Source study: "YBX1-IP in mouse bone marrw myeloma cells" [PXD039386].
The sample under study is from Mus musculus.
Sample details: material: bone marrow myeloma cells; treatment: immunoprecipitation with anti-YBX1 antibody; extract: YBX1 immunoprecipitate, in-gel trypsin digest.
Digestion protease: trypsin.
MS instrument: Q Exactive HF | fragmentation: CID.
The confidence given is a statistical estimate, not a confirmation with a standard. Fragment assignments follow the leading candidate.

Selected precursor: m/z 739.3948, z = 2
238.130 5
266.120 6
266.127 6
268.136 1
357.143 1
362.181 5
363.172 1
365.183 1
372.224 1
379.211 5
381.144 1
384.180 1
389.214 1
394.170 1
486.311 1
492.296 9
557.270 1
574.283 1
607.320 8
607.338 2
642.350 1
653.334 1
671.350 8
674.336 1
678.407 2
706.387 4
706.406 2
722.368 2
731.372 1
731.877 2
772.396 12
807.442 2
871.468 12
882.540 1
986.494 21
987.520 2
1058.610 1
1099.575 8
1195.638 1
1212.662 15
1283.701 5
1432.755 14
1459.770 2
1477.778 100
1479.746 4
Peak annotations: y3 +VDR at 389.21 | y6 +PNA at 671.35 | y7 +T at 772.40 | y8 +V at 871.47 | y9 +D at 986.49 | y10 +L at 1099.58 | y11 +L at 1212.66 | y12 +A at 1283.70 | y12++ at 642.35 | b2 +[+57.0215]-HA at 266.13 | b3 +L at 379.21 | b4 +L at 492.30 | b5 +D at 607.32 | b6 +V at 706.39 | b7 +T at 807.44 | y5-NH3 at 557.27 | y6-H2O at 653.33 | y11-NH3 at 1195.64 | a2 at 238.13 | prec at 1477.78
Best hit: [+57.0215]-HALLDVTPNAVDR
Est. probability: 45%
Alternatives: H[+57.0215]ALLDVTPNAVDR, probability 45%
These differ only in where the modification sits.
Protein match: Tight junction protein 1 (Tjp1, P39447); Position in protein: 703-715